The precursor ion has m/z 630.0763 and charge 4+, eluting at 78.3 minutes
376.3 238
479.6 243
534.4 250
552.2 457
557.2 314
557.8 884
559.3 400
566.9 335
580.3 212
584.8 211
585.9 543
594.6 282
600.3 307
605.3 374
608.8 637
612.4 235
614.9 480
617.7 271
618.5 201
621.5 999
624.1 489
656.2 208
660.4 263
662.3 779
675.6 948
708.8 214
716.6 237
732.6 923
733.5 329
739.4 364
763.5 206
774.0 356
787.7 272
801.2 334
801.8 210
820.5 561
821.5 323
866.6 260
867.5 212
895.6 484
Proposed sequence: [+229.1629]-RIMLFTNEDNPHGNDSAK[+229.1629] (95%)
Modified residues: a TMT 6/10/11-plex tag on the N-terminus and a TMT 6/10/11-plex tag on K18
Molecular formula: C102[13C]8H175N29[15N]2O34S
Calculated mass: 2516.2848 Da
Intensity explained: 37%
Cleavages seen: 7 of 17
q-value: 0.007
Source protein: X-ray repair cross-complementing protein 6 (XRCC6, P12956)
Taxon: Homo sapiens
Precursor neutral mass: 2516.276 Da
Residues the ladder does not order: R1-D9, N14-D15, S16-A17
Peaks accounted for: y1 at 376.3; y3 at 534.4; y5 at 763.5; y6 at 820.5; y7++ at 479.6; y9++ at 584.8; b9++ at 675.6; b10++ at 732.6; b12+++ at 566.9; b13+++ at 585.9; b15+++ at 662.3; b3-H2O at 612.4; y6 isotope at 821.5

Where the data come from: Taxon: Homo sapiens. For digestion, trypsin was used. Acquisition details: instrument Orbitrap Fusion Lumos, fragmentation CID. MS2 resolution: low (0.5 m/z tolerance).